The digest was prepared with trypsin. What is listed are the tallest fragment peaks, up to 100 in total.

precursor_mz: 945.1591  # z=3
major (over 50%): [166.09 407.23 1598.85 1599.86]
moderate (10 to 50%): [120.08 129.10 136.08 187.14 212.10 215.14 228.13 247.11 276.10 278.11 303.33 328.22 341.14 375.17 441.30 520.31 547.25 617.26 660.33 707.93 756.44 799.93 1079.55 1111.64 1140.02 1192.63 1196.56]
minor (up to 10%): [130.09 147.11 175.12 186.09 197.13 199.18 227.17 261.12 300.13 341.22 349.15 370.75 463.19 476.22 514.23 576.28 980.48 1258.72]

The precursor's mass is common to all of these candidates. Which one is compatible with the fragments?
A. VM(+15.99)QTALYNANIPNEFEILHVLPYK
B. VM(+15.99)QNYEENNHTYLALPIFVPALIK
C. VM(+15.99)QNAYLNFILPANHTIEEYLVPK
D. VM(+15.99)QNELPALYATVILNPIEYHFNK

A, sequence VM(+15.99)QTALYNANIPNEFEILHVLPYK.

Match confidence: confident, 99%
Ions assigned: 120.08 [F immonium]; 129.10 [y(1)-H2O+]; 130.09 [y(1)-NH3+]; 136.08 [Y immonium]; 147.11 [y(1)+]; 247.11 [b(2)+]; 300.13 [internal-NAN]; 341.14 [internal-PNE]; 349.15 [internal-YNA]; 375.17 [b(3)+]; 407.23 [y(3)+]; 463.19 [internal-YNAN]; 476.22 [b(4)+]; 520.31 [y(4)+]; 547.25 [b(5)+]; 617.26 [internal-PNEFE]; 660.33 [b(6)+]; 756.44 [y(6)+]; 799.93 [y(13)++]; 1111.64 [y(9)+]; 1258.72 [y(10)+]; 1598.85 [y(13)+]; 1599.86 [y(13)+ 13C]